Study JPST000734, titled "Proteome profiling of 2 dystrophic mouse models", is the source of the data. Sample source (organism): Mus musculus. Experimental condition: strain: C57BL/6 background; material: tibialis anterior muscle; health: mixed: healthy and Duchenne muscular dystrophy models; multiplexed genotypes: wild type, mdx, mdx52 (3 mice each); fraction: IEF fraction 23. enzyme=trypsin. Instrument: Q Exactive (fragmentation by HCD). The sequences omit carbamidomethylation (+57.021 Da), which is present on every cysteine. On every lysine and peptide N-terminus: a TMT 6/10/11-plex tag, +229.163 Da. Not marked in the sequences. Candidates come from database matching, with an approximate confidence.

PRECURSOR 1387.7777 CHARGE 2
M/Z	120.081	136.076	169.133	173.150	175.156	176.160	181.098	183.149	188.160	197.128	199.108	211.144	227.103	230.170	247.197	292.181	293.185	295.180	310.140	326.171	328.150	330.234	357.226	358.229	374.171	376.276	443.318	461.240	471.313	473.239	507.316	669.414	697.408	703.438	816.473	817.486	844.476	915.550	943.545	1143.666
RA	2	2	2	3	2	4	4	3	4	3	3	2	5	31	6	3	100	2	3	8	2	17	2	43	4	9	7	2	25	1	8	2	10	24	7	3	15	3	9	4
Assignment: QLPEFVPLDYSIPTEIPVMK
Reliability: 0.90
Other candidates: none in contention
Mods: only the fixed ones; Elemental formula: C125[13C]8H210N24[15N]2O35S; Matched intensity: 65%; Bonds covered: 9 of 19; From protein: Large ribosomal subunit protein mL65 (Mrps30, Q9D0G0); Position in protein: 240-259; Organism: Mus musculus; Precursor neutral mass: 2773.541 Da; Order not shown by the fragments: P3-E4, P7-I12, P13-I16, P17-V18
Labelled peaks: imm. F at 120.081 | imm. Y at 136.076 | int. VP-28 at 169.133 | int. PT-18 at 181.098 | int. LP-28 at 183.149 | int. VP at 197.128 | int. PT at 199.108 | int. LP at 211.144 | int. PE at 227.103 | tag ion at 230.170 | int. PTE-18 at 310.140 | int. PLD at 326.171 | int. PTE at 328.150 | a1 at 330.234 | b1 at 358.229 | int. PEF at 374.171 | y1 at 376.276 | a2 at 443.318 | int. YSIP at 461.240 | b2 at 471.313 | int. PEFV at 473.239 | y2 at 507.316 | a4 at 669.414 | b4 at 697.408 | y4 at 703.438 | b5 at 844.476 | a6 at 915.550 | b6 at 943.545 | y8 at 1143.666